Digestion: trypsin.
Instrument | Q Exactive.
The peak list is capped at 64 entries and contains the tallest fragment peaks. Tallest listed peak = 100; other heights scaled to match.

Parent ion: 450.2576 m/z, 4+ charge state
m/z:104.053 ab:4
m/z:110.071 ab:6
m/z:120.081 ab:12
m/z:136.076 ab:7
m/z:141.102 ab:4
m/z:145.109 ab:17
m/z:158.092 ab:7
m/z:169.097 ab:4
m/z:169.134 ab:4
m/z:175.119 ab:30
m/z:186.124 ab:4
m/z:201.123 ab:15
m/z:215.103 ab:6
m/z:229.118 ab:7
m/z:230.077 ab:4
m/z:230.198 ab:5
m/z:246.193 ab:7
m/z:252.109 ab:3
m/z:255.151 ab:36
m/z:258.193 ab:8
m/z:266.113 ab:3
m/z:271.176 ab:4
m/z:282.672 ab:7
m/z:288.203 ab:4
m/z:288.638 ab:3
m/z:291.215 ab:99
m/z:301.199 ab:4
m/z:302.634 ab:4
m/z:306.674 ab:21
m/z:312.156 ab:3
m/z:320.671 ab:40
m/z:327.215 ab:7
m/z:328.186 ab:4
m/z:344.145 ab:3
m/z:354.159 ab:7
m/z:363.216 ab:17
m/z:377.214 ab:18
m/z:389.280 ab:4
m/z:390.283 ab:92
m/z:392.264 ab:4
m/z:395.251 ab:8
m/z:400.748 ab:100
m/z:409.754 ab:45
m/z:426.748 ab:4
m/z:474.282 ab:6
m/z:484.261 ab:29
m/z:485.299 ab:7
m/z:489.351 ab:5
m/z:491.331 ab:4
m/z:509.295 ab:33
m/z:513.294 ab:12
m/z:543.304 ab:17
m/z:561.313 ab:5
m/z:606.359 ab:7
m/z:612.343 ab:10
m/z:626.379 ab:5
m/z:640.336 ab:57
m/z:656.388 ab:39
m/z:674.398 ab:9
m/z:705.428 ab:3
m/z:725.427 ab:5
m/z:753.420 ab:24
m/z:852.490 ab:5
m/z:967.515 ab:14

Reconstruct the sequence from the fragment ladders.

The precursor's neutral mass is 1797.001 Da, given m/z 450.2576 and charge 4+.

Reading the y ions from the C-terminus, with water plus a proton (19.018) as the start:
y1 291.215: +272.197 = K(+144.10)
y2 390.283: +99.068 = V
y3 489.351: +99.068 = V
Spacing between the final y ion and MH+: 1308.66 = a stretch that the mass alone does not identify

The b ladder begins at 1.007 (a proton) and is read from the N-terminus:
b1 258.193: +257.186 = L/I with the terminal +144.10
b2 395.251: +137.058 = H
b3 509.295: +114.044 = N
b4 640.336: +131.041 = M
b5 753.420: +113.084 = L/I
b6 852.490: +99.070 = V
b7 967.515: +115.025 = D

Between the cleavages of b 967.515 and y 489.351, by the precursor mass: 342.15 = a stretch that the mass alone does not identify

From these steps alone: [iTRAQ4plex]-LHNMLVD<gap 342.15>VVK[iTRAQ4plex]. L = Leu or Ile.

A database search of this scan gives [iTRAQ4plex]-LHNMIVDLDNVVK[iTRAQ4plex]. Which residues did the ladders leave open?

Gap 342.15 -> LDN (342.154)
Whole peptide: calculated 1797.006 Da, measured 1797.001.

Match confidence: 0.99
Annotation: 104.053 (Imm-M); 110.071 (Imm-H); 145.109 (whole tag); 201.123 (internal-DL-28); 215.103 (internal-VD); 229.118 (internal-DL); 230.077 (internal-DN); 230.198 (a1); 252.109 (internal-HN); 255.151 (b3(2+)); 258.193 (b1); 291.215 (y1); 312.156 (b4-17(2+)); 320.671 (b4(2+)); 328.186 (internal-IVD); 344.145 (internal-DLD); 377.214 (b5(2+)); 390.283 (y2); 395.251 (b2); 426.748 (b6(2+)); 484.261 (b7(2+)); 489.351 (y3); 509.295 (b3); 612.343 (a4); 640.336 (b4); 725.427 (a5); 753.420 (b5); 852.490 (b6); 967.515 (b7)